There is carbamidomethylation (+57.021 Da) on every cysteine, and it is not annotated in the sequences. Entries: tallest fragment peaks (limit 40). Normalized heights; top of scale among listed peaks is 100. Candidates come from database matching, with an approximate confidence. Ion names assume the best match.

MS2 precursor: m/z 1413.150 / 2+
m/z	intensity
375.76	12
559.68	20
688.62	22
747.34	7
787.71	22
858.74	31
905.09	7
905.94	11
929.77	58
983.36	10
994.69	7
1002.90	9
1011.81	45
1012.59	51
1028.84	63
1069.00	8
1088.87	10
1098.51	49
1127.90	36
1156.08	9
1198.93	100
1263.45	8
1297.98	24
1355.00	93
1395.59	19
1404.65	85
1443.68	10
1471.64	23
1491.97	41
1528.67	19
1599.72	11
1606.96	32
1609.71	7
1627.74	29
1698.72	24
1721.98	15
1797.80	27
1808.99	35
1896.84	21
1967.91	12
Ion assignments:
| m/z | ion |
|---|---|
| 559.68 | y5 |
| 688.62 | y6 |
| 787.71 | y7 |
| 858.74 | y8 |
| 929.77 | y9 |
| 1028.84 | y10 |
| 1127.90 | y11 |
| 1198.93 | y12 |
| 1297.98 | y13 |
| 1355.00 | y14 |
| 1491.97 | y15 |
| 1606.96 | y16 |
| 1721.98 | y17 |
| 1808.99 | y18 |
| 905.09 | y18 2+ |
| 983.36 | y20 2+ |
| 1011.81 | y21 2+ |
| 1263.45 | y26 2+ |
| 1471.64 | b15 |
| 1528.67 | b16 |
| 1627.74 | b17 |
| 1698.72 | b18 |
| 1797.80 | b19 |
| 1896.84 | b20 |
| 1967.91 | b21 |
| 1002.90 | y21-H2O 2+ |
| 1088.87 | y23-H2O 2+ |
| 1609.71 | b17-H2O |
| 1443.68 | a15 |
| 1599.72 | a17 |
Call: (ac)-SGNESDGDGGVSDDHGVAVVAAVEAIAER
How sure: 0.99
Molecular formula: C114H181N35O49
Monoisotopic mass: 2824.2747 Da
Intensity explained: 77%
Bonds covered: 17 of 28
Order not fixed by the main ion series: S1-N3, E4-D8, G10-V11, A25-R29

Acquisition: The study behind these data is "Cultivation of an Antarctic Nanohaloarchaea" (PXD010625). Recorded for this sample: run type: fraction series; organism: Candidatus Nanohaloarchaeum antarcticus with Halorubrum lacusprofundi (enrichment co-culture); material: cells (whole cell protein extract); extract: SDS-PAGE gel slice, in-gel trypsin digest; fraction: gel slice below 52 kDa. Digested with trypsin. The instrument was Orbitrap Fusion Lumos. Low-resolution MS/MS; allow 0.5 m/z on fragment masses.